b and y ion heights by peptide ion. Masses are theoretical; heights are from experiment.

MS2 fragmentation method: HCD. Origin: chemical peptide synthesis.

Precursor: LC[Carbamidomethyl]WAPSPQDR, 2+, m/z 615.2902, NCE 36
175.12|218 = y1; 274.12|473 = b2; 350.17|59 = y6(2+); 460.20|78 = b3; 515.26|109 = y4; 602.29|56 = y5; 699.34|1000 = y6; 770.38|325 = y7;
956.46|585 = y8

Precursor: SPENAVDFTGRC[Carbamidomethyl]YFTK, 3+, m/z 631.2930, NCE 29
147.11|265 = y1; 185.09|287 = b2; 248.16|141 = y2; 314.13|144 = b3; 395.23|42 = y3; 428.18|69 = b4; 466.23|42 = y7(2+); 499.21|73 = b5;
516.75|49 = y8(2+); 590.28|359 = y9(2+); 598.28|28 = b6; 647.80|431 = y10(2+); 697.33|563 = y11(2+); 713.31|37 = b7; 718.32|35 = y5; 732.85|516 = y12(2+);
789.87|1000 = y13(2+); 854.39|903 = y14(2+); 860.38|58 = b8; 902.92|97 = y15(2+); 931.45|54 = y7; 1032.49|60 = y8; 1179.56|54 = y9; 1294.59|86 = y10

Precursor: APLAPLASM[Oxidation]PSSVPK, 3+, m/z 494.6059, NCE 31
147.11|292 = y1; 169.10|187 = b2; 244.17|722 = y2; 282.18|475 = b3; 307.68|228 = y6(2+); 353.22|427 = b4; 430.27|26 = y4; 450.27|141 = b5;
517.30|71 = y5; 563.36|416 = b6; 565.30|68 = y11(2+); 600.82|19 = y12(2+); 614.35|1000 = y6; 634.39|235 = b7; 721.42|77 = b8; 848.42|31 = y8;
868.46|31 = b9; 919.46|23 = y9

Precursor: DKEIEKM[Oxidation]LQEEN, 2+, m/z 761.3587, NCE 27
133.06|325 = y1; 244.13|347 = b2; 262.10|161 = y2; 373.17|388 = b3; 391.15|193 = y3; 486.26|323 = b4; 519.20|150 = y4; 566.29|113 = b9(2+);
615.30|249 = b5; 630.81|365 = b10(2+); 632.29|90 = y5; 695.33|1000 = b11(2+); 703.85|183 = y11(2+); 743.39|163 = b6; 779.32|62 = y6; 890.43|98 = b7;
907.42|165 = y7; 1003.51|187 = b8; 1036.46|205 = y8; 1131.57|255 = b9; 1149.55|137 = y9; 1260.61|139 = b10; 1278.59|120 = y10

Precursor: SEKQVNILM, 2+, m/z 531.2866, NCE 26
150.06|288 = y1; 217.08|46 = b2; 263.14|403 = y2; 343.68|218 = b6(2+); 345.18|13 = b3; 376.23|15 = y3; 400.22|342 = b7(2+); 456.76|61 = b8(2+);
473.24|37 = b4; 572.30|110 = b5; 686.35|402 = b6; 799.43|1000 = b7; 845.49|51 = y7; 912.51|188 = b8